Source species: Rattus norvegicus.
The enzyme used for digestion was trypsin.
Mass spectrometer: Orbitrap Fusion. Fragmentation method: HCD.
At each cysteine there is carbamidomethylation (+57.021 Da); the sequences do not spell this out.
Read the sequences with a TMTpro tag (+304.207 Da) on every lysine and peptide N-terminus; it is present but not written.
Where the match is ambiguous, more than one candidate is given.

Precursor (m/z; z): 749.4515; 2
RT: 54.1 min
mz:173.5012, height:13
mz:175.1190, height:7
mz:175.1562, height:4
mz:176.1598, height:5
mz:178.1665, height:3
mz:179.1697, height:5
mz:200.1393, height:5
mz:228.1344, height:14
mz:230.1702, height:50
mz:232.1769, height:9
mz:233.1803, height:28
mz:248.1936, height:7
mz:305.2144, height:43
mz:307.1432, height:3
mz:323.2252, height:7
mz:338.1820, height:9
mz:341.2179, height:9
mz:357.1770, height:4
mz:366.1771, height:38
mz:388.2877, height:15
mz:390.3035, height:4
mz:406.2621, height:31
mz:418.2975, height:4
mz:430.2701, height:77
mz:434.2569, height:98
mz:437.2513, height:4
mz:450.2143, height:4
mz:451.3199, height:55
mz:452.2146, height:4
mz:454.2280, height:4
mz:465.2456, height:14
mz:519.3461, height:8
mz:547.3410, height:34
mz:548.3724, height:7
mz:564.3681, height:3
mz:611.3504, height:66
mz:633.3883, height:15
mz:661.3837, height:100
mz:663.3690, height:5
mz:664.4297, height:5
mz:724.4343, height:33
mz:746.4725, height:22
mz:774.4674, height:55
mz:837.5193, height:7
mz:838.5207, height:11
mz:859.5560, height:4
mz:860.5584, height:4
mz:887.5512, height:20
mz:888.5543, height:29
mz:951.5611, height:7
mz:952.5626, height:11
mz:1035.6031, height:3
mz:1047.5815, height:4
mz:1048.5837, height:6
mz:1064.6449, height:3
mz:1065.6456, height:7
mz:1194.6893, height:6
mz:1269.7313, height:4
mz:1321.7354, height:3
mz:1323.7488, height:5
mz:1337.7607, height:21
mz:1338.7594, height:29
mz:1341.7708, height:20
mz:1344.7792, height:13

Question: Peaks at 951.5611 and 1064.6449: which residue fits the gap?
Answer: Gap of 113.0838 observed, consistent with residue mass 113.0841 for leucine or isoleucine (L/I).

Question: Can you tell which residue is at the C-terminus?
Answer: Lysine, K.

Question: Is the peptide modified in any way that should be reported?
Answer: Negative.

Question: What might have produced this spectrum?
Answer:
- ELNIICK	firm, 99%

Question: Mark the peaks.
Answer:
ion	m/z
int(LN-CO)	200.14
int(LN)	228.13
intact tag	305.21
int(LNI)	341.22
a_1	406.26
b_1	434.26
y_1	451.32
a_2	519.35
b_2	547.34
y_2	611.35
a_3	633.39
b_3	661.38
y_3	724.43
a_4	746.47
b_4	774.47
y_4	837.52
a_5	859.56
a_5 M+1	860.56
b_5	887.55
y_5	951.56
b_6	1047.58
y_6	1064.64